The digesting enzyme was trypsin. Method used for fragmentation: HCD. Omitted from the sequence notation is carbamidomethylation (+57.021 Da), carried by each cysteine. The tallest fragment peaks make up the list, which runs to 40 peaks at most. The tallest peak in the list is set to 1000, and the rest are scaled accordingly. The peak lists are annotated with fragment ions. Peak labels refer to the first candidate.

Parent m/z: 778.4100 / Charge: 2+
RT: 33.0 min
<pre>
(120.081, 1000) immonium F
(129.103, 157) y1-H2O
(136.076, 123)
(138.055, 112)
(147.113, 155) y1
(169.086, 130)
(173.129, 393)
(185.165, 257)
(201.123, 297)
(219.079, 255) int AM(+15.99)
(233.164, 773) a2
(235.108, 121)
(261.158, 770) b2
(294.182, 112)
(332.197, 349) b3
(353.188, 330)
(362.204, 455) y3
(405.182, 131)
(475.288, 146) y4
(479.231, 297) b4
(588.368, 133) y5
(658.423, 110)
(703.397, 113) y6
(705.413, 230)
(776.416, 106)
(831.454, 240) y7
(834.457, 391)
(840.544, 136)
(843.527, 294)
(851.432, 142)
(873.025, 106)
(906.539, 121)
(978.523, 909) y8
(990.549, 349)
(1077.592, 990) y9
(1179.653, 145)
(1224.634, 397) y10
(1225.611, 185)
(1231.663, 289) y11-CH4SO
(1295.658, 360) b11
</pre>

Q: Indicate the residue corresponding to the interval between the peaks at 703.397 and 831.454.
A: For a gap of 128.057, the match is glutamine (Q), with residue mass 128.059.

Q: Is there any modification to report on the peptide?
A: Yes. Modification entry: oxidation on M4.

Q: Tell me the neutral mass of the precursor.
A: Taking the proton mass 1.00728 off the m/z and then multiplying by 2 gives 1554.805 Da.

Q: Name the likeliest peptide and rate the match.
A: FLAM(+15.99)VFQDLLTNK (prob. 0.99)

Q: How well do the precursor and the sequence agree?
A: The error is -4.0 ppm relative to the theoretical m/z of 778.4131.

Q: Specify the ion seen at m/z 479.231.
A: Ion b4 is the peak at m/z 479.231: the first 4 residues (FLAM), charge 1+.

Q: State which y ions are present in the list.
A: y1, y3, y4, y5, y6, y7, y8, y9 and y10.